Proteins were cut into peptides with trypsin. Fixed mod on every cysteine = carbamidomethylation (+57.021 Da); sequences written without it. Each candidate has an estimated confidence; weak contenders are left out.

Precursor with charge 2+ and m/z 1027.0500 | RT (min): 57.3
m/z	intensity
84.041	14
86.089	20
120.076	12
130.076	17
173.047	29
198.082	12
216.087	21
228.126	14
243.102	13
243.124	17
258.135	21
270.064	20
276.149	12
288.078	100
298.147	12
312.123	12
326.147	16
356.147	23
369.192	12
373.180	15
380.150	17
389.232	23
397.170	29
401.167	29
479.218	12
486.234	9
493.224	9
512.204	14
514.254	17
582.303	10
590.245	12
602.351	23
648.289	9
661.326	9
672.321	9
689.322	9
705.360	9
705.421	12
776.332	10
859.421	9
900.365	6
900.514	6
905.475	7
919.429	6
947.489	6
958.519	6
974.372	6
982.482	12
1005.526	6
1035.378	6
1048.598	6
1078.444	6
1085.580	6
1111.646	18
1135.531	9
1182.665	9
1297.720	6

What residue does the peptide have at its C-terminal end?
Lysine, written K.

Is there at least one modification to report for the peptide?
No modification to report.

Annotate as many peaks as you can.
{"276.149": "y2", "389.232": "y3", "602.351": "y5", "900.514": "y8", "1111.646": "y10", "1182.665": "y11", "1297.720": "y12", "288.078": "b3", "401.167": "b4", "514.254": "b5", "258.135": "y2-H2O", "270.064": "b3-H2O", "1135.531": "b11-H2O", "326.147": "internal PNN"}

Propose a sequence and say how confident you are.
DGDLIELDAPNNALNVLEK
Confidence in the match: 0.99
Competing matches: -

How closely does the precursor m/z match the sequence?
The calculated m/z is 1027.0260, so the error is +23.3 ppm.

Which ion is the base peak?
The ion b3 gives the peak at m/z 288.078; it corresponds to the first 3 residues (DGD), charge 1+.

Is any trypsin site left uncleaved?
None were missed.